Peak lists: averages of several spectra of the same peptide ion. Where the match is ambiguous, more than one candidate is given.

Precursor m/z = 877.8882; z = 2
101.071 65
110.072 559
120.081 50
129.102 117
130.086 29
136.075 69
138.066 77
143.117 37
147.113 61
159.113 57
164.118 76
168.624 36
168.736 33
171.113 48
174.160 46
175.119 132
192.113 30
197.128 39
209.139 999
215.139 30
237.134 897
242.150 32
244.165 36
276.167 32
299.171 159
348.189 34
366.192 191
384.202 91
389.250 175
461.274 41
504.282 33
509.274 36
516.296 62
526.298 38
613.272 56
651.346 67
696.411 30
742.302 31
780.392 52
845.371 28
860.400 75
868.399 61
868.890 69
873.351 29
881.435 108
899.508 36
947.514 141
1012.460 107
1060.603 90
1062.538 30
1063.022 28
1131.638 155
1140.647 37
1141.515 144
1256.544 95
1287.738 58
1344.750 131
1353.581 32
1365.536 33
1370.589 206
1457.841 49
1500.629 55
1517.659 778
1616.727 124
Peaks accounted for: Imm-H = 110.072 | Imm-F = 120.081 | y1 = 175.119 | internal LT-18 = 197.128 | a2 = 209.139 | internal LT = 215.139 | b2 = 237.134 | y2 = 276.167 | b3-18 = 366.192 | b3 = 384.202 | y3 = 389.250 | y4 = 504.282 | y5 = 651.346 | y6 = 780.392 | prec-18^2+ = 868.890 | y7 = 881.435 | y9 = 1141.515 | y10 = 1256.544 | y12-18 = 1500.629
Interpretation: HVFN[+0.9840]DEMTEFDLTR (prob. 99%)
Mods: deamidation on N4
Molecular formula: C76H111N19O27S
Calculated monoisotopic mass: 1753.7618 Da
Share of listed intensity explained: 52%
Bond coverage: 11 of 13
Protein match: D-2-hydroxyglutarate dehydrogenase (ydiJ, P77748)
Location: 246-259
Taxon: Escherichia coli
Order taken from the database: H1-V2, E6-M7

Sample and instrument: The sample is from Escherichia coli. How were the ions fragmented? By HCD.